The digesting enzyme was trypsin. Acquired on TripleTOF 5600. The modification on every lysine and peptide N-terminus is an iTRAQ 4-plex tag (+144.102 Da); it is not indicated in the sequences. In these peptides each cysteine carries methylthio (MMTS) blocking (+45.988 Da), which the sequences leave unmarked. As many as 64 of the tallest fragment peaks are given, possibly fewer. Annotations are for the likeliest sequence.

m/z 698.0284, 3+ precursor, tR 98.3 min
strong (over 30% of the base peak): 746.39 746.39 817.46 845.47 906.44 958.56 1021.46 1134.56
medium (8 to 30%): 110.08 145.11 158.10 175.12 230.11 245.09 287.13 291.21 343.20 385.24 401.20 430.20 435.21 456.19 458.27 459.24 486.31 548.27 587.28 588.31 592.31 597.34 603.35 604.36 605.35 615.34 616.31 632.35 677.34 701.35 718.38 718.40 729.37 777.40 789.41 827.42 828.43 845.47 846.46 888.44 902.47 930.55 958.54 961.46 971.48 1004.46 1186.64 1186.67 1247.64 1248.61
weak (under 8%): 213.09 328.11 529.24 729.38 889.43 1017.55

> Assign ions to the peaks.
y1 +R = 175.12; y3 +ME = 435.21; y6 +TQL = 777.40; y7 +E = 906.44; y8 +D = 1021.46; y9 +L = 1134.56; y10 +L = 1247.64; b4 = 632.35; b5 +N = 746.39; b6 +V = 845.47; b7 +L = 958.54; b9 +LD = 1186.64; y7-18 = 888.44; b2-17 = 385.24; b5-17 = 729.37; b6-17 = 828.43; a4 = 604.36; a5 = 718.40; a7 = 930.55; TQ internal = 230.11; TQL internal = 343.20; intact tag = 145.11

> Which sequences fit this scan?
RTTENVLLDETQLMER (prob. 99%)

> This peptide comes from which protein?
Proline--tRNA ligase (proS, B5EKH7), residues 547 to 562.

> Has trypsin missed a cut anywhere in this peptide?
Count: 1. Location: after R1.

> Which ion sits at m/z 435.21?
m/z: 435.21 | Ion: y3 | Description: the last 3 residues (MER), charge 1+